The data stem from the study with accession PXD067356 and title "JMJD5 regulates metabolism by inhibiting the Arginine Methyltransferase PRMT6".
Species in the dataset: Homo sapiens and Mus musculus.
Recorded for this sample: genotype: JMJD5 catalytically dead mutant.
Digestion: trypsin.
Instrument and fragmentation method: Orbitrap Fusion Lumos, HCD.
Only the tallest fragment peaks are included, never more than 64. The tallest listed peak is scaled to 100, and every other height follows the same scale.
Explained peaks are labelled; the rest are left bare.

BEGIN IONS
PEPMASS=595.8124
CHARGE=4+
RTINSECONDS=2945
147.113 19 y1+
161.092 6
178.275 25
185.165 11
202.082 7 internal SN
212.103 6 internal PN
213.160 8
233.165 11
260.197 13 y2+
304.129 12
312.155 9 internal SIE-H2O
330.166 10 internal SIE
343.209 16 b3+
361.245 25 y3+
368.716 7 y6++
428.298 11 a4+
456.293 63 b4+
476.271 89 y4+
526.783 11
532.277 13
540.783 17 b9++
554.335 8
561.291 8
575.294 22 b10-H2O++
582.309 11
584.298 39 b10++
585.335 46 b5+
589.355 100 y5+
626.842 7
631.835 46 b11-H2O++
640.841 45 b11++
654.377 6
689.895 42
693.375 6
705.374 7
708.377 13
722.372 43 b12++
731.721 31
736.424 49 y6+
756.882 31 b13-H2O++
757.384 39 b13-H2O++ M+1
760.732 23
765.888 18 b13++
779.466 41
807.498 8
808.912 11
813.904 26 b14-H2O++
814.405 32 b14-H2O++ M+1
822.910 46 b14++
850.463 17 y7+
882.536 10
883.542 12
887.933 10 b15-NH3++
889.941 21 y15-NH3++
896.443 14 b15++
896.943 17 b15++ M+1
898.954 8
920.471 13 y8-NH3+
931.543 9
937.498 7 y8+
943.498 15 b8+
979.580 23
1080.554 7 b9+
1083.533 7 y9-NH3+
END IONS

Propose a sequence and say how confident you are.
RVSIEPNFHSLYSNFLDTLK (99%)

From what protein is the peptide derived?
CCR4-NOT transcription complex subunit 1 (CNOT1, A5YKK6, Homo sapiens), residues 1138 to 1157; number of other genes with the same peptide: 1.

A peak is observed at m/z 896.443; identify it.
The ion b15++ gives the peak at m/z 896.443; it corresponds to the first 15 residues (RVSIEPNFHSLYSNF), charge 2+.

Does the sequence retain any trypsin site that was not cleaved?
Yes, 1: after R1.

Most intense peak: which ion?
For m/z 589.355, the assignment is y5+: the last 5 residues (LDTLK), charge 1+.